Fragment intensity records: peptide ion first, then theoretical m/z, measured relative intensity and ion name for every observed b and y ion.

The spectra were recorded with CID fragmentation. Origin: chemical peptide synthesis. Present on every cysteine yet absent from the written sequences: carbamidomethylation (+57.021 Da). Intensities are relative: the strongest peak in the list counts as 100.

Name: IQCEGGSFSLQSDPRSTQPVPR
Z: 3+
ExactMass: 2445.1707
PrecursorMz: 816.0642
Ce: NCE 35
Mass,norm. int.,annotation
1409.60,6,b13
1103.02,100,y20++
1038.48,3,b19++
1037.59,6,y9
1023.01,20,y19++
958.48,27,y18++
929.97,9,y17++
901.46,6,y16++
879.37,2,b8
857.95,9,y15++
784.43,11,y7
740.90,4,y13++
732.30,1,b7
684.35,4,y12++
620.33,3,y11++
531.22,2,b4
519.30,38,y9++
402.18,2,b3
242.15,2,b2
END

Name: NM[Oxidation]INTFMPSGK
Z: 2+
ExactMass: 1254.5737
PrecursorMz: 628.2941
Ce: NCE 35
Mass,norm. int.,annotation
1109.48,2,b10
1052.45,2,b9
994.50,64,y9
965.42,1,b8
881.42,56,y8
868.37,36,b7
767.38,19,y7
737.33,10,b6
666.33,17,y6
590.26,7,b5
571.27,10,y10++
519.26,28,y5
489.21,10,b4
388.22,100,y4
375.17,16,b3
333.67,1,y6++
291.17,4,y3
262.09,28,b2
260.13,1,y5++
204.13,2,y2
END

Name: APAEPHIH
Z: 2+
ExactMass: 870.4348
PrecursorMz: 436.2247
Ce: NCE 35
Mass,norm. int.,annotation
800.40,2,y7
716.37,18,b7
703.35,34,y6
632.32,9,y5
603.29,4,b6
503.27,55,y4
406.22,3,y3
400.71,100,y7++
369.18,32,b4
352.18,10,y6++
269.16,5,y2
252.14,3,y4++
240.13,5,b3
169.10,12,b2
156.08,12,y1
END

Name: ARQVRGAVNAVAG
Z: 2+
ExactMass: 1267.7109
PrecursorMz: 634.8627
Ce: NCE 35
Mass,norm. int.,annotation
1041.58,28,y11
1023.58,5,b10
913.52,10,y10
838.50,2,b8
814.45,5,y9
739.43,4,b7
668.40,3,b6
611.37,22,b5
599.34,6,y12++
597.35,78,b12++
561.83,100,b11++
521.29,2,y11++
512.29,59,b10++
476.78,29,b9++
455.27,7,b4
419.75,7,b8++
370.22,2,b7++
356.20,9,b3
246.14,1,y3
228.15,8,b2
END

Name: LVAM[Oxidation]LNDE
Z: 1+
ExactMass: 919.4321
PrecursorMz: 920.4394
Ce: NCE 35
Mass,norm. int.,annotation
807.36,4,y7
773.39,100,b7
708.29,62,y6
658.36,58,b6
637.25,28,y5
544.32,36,b5
490.21,18,y4
431.23,21,b4
377.13,3,y3
284.20,3,b3
END

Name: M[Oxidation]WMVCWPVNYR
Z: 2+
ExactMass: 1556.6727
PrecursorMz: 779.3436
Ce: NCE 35
Mass,norm. int.,annotation
1383.57,9,b10
1224.57,29,y9
1220.51,4,b9
1106.46,9,b8
1093.52,44,y8
1007.39,5,b7
994.46,85,y7
910.34,47,b6
834.43,56,y6
724.26,31,b5
705.83,9,y10++
648.35,100,y5
612.79,5,y9++
564.23,29,b4
551.29,9,y4
547.27,5,y8++
497.73,9,y7++
465.16,45,b3
452.23,20,y3
338.18,9,y2
334.12,31,b2
END

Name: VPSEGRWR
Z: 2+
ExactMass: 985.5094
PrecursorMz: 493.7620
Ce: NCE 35
Mass,norm. int.,annotation
887.45,4,y7
812.40,11,b7
790.40,9,y6
703.36,4,y5
626.33,6,b6
574.32,19,y4
470.22,11,b5
444.23,100,y7++
413.20,9,b4
395.70,17,y6++
361.20,9,y2
352.19,4,y5++
287.66,13,y4++
197.13,4,b2
175.12,6,y1
END

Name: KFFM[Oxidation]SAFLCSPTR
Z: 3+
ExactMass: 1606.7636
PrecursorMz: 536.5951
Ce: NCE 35
Mass,norm. int.,annotation
988.50,12,b8
880.43,14,y7
875.41,29,b7
740.34,8,y12++
733.37,19,y6
728.34,25,b6
717.33,8,b12++
666.81,7,y11++
657.31,22,b5
620.28,100,y5
618.28,18,b10++
593.27,1,y10++
574.77,51,b9++
570.27,4,b4
519.76,94,y9++
494.75,74,b8++
476.24,8,y8++
460.25,57,y4
440.72,19,y7++
438.21,10,b7++
423.24,14,b3
373.22,29,y3
367.19,26,y6++
364.68,14,b6++
329.16,3,b5++
310.64,26,y5++
285.64,3,b4++
276.17,8,y2
230.63,4,y4++
187.11,4,y3++
175.12,8,y1
END

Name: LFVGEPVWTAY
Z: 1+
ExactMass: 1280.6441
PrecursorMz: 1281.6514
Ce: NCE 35
Mass,norm. int.,annotation
1168.57,2,y10
1100.58,100,b10
1029.54,66,b9
1021.50,18,y9
928.49,81,b8
922.43,17,y8
865.41,5,y7
742.41,63,b7
736.37,99,y6
643.34,18,b6
639.31,1,y5
546.29,8,b5
540.25,8,y4
END

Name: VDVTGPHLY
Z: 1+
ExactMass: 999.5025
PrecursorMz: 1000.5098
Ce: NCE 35
Mass,norm. int.,annotation
901.44,2,y8
819.44,100,b8
786.41,51,y7
706.35,28,b7
687.35,14,y6
586.30,14,y5
529.28,10,y4
432.22,5,y3
END

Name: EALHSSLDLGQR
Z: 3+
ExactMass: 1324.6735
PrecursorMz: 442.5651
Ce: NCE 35
Mass,norm. int.,annotation
853.41,3,b8
738.38,2,b7
701.39,1,y6
625.29,1,b6
588.31,24,y5
563.30,3,y10++
512.26,1,b10++
483.75,8,b9++
473.28,26,y4
451.23,1,b4
427.21,3,b8++
369.69,3,b7++
360.20,100,y3
303.18,11,y2
294.66,13,y5++
237.15,15,y4++
201.09,8,b2
175.12,3,y1
END

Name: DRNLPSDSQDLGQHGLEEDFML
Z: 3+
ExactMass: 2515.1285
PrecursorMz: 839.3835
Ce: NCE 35
Mass,norm. int.,annotation
1193.02,24,b21++
1128.49,39,b10
1127.50,100,b20++
1053.97,36,b19++
1013.46,1,b9
1009.44,4,y18++
996.46,13,b18++
953.43,2,y8
931.93,15,b17++
867.41,13,b16++
859.89,1,y15++
816.37,3,y14++
810.87,4,b15++
798.37,4,b7
783.32,9,y6
782.36,3,b14++
752.34,7,y13++
713.83,2,b13++
694.83,1,y12++
683.35,2,b6
654.28,2,y5
638.29,1,y11++
621.29,4,b11++
499.26,1,b4
263.14,2,y2
END

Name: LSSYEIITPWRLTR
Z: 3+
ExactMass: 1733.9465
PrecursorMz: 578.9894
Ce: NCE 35
Mass,norm. int.,annotation
811.44,59,y13++
806.43,5,b7
767.92,100,y12++
724.41,20,y11++
693.35,4,b6
642.87,34,y10++
521.81,30,y8++
465.27,30,y7++
414.75,18,y6++
201.12,7,b2
END

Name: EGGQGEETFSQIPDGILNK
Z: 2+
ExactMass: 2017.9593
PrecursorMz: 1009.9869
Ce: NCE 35
Mass,norm. int.,annotation
1758.82,1,b17
1647.82,3,y15
1645.73,3,b16
1475.63,3,b14
1461.76,5,y13
1332.72,9,y12
1263.55,32,b12
1231.67,8,y11
1150.46,5,b11
1084.60,21,y10
997.57,3,y9
945.47,1,y18++
935.37,5,b9
916.95,11,y17++
888.44,2,y16++
869.51,19,y8
788.31,2,b8
756.43,100,y7
687.26,2,b7
659.37,2,y6
544.35,9,y5
374.24,5,y3
END